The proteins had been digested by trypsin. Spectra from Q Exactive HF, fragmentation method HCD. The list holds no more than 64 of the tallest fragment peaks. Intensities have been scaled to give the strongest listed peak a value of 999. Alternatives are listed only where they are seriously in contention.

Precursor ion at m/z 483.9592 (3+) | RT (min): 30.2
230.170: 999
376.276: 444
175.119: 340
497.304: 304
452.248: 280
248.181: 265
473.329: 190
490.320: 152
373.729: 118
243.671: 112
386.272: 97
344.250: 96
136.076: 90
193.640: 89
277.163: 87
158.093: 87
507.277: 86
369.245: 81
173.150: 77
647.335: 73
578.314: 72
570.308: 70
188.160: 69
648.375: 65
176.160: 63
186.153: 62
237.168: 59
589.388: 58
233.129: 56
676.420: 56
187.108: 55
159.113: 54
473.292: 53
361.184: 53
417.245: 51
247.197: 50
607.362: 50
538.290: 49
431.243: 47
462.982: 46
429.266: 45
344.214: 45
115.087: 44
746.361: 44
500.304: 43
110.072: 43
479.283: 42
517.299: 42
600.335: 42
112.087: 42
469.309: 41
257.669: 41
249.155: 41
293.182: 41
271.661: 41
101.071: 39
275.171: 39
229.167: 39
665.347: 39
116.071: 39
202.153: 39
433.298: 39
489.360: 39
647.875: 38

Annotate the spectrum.
376.28  y1 +K[+229.1629]
490.32  y2 +N
589.39  y3 +V
676.42  y4 +S
386.27  b1 +[+229.1629]-R
193.64  b1(2+)
257.67  b2(2+) +Q
431.24  b5(2+) +PYS
473.29  y2-NH3
497.30  b2-NH3
249.16  b2-NH3(2+)
101.07  imm Q
112.09  imm R-NH3
136.08  imm Y
230.17  cleaved tag

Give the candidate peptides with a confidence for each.
[+229.1629]-RQPYSVNK[+229.1629]
Confidence in the match: secure, 99%